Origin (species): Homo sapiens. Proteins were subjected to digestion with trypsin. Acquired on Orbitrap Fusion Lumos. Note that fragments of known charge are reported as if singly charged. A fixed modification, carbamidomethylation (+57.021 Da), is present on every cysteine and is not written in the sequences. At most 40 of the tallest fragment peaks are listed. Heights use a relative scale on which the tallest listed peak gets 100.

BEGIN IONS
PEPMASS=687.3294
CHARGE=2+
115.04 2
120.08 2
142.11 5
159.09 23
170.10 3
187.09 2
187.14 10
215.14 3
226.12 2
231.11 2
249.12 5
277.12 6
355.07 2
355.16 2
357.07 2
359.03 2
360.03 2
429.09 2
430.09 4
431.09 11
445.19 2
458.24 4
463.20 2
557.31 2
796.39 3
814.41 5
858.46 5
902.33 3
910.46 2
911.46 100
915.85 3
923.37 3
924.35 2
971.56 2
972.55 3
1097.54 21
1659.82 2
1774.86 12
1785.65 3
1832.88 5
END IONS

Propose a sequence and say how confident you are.
EFWPQEVWSR(+10)
Probability: 99%

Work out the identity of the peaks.
120.08 [immonium F] | 159.09 [immonium W] | 226.12 [internal-PQ] | 249.12 [a2] | 277.12 [b2] | 355.16 [internal-PQE] | 445.19 [b3-H2O] | 458.24 [y3] | 463.20 [b3] | 557.31 [y4] | 814.41 [y6] | 911.46 [y7] | 1097.54 [y8]